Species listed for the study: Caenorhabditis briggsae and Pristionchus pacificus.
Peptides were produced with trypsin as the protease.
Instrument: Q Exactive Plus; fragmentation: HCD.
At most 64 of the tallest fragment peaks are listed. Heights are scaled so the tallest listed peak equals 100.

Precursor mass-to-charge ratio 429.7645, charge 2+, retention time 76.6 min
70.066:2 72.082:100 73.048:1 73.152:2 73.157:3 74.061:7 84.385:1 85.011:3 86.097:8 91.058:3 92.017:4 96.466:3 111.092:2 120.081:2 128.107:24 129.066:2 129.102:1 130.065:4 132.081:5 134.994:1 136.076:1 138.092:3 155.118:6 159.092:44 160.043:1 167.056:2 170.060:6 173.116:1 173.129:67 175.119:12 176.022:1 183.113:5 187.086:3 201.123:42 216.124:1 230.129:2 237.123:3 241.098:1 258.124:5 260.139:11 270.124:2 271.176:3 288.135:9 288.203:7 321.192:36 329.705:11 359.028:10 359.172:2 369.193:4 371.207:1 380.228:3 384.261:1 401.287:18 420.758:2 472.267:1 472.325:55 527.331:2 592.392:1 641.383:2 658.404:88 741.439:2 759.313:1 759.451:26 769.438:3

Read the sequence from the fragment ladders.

The 2+ precursor at m/z 429.7645 corresponds to a neutral mass of 857.514 Da.

y series, C-terminal end first, starting from the mass of water plus a proton (19.018):
y1 175.119: +156.101 = R
y2 288.203: +113.084 = L/I
y3 401.287: +113.084 = L/I
y4 472.325: +71.038 = A
y5 658.404: +186.079 = W
y6 759.451: +101.047 = T
The last y ion falls 99.07 short of MH+, which corresponds to V

Result: VTWAIIR, 857.512 Da (calculated). These steps cannot tell L from I.

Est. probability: 99%
Peak assignments: 72.082: imm. V, 658.404: y_5, 173.129: a_2, 472.325: y_4, 159.092: imm. W, 201.123: b_2, 321.192: y_5-NH3 2+, 759.451: y_6, 401.287: y_3, 175.119: y_1, 329.705: y_5 2+, 260.139: internal TW-CO, 288.135: internal TW, 86.097: imm. L/I, 288.203: y_2, 74.061: imm. T, 258.124: internal WA, 183.113: b_2-H2O, 369.193: b_3-H2O, 271.176: y_2-NH3, 380.228: y_6 2+, 270.124: internal TW-H2O, 230.129: internal WA-CO, 420.758: precursor-H2O 2+, 741.439: y_6-H2O, 641.383: y_5-NH3, 359.172: internal TWA, 371.207: internal WAI, 384.261: y_3-NH3